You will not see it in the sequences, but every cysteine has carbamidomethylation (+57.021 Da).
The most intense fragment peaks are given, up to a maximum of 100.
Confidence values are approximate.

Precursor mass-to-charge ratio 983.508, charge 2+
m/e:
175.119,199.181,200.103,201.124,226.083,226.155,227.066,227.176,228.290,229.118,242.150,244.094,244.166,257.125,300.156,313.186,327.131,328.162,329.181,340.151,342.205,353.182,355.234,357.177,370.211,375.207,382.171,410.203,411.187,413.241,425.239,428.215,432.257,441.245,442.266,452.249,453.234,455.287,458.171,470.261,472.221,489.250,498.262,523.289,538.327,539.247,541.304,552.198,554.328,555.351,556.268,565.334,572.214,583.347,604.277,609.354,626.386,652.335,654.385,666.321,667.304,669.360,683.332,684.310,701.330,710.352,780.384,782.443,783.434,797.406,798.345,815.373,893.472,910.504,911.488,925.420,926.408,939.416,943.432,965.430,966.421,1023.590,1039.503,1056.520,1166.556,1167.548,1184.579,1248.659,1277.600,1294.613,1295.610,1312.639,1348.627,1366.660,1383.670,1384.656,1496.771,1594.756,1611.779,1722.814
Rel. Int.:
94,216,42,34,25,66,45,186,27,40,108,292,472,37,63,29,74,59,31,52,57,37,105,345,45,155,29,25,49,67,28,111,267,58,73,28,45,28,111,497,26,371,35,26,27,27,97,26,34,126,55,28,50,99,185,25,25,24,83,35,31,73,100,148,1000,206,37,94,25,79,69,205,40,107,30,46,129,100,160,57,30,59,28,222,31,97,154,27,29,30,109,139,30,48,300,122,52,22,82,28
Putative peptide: ILQDIAQQLQNPN(deam)NMPK
Conf.: 85%
Close rivals: ILQDIAQQLQNPNN(deam)MPK 15%
These differ only in where the modification sits.
Mods: deamidation on N13
Calculated monoisotopic mass: 1964.9990 Da
Intensity explained: 76%
Neutral mass: 1965.001 Da
Order not shown by the fragments: P16-K17
Ions assigned for the first candidate:
701.330 → y6
470.261 → b4
244.166 → y2
489.250 → y4
357.177 → internal LQD
1383.670 → y12
244.094 → internal QD
1056.520 → y9
199.181 → a2
815.373 → y7
227.176 → b2
604.277 → y5
943.432 → y8
375.207 → y3
1184.579 → y10
684.310 → y6-NH3
1312.639 → y11
926.408 → y8-NH3
555.351 → a5
428.215 → internal QDIA
458.171 → internal PN(deam)NM
1295.610 → y11-NH3
242.150 → internal LQ
910.504 → b8
355.234 → b3
583.347 → b5
1167.548 → y10-NH3
782.443 → b7
654.385 → b6
1611.779 → y14
327.131 → internal NPN(deam)
442.266 → a4
798.345 → y7-NH3
226.155 → y2-H2O
300.156 → internal DIA
328.162 → internal AQQ
1023.590 → b9
441.245 → internal IAQQ
1496.771 → y13
1366.660 → y12-NH3
370.211 → internal QQL
453.234 → b4-NH3
200.103 → internal AQ
229.118 → internal DI
893.472 → b8-NH3
257.125 → internal QQ
201.124 → internal DI-CO
313.186 → internal IAQ
1039.503 → y9-NH3
452.249 → b4-H2O
565.334 → b5-H2O
1248.659 → b11-NH3
472.221 → y8^2
626.386 → a6
1594.756 → y14-NH3

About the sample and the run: This one is from Bombyx mori. Cleavage enzyme: trypsin. Spectra were acquired by HCD fragmentation; the instrument was Orbitrap Exploris 480.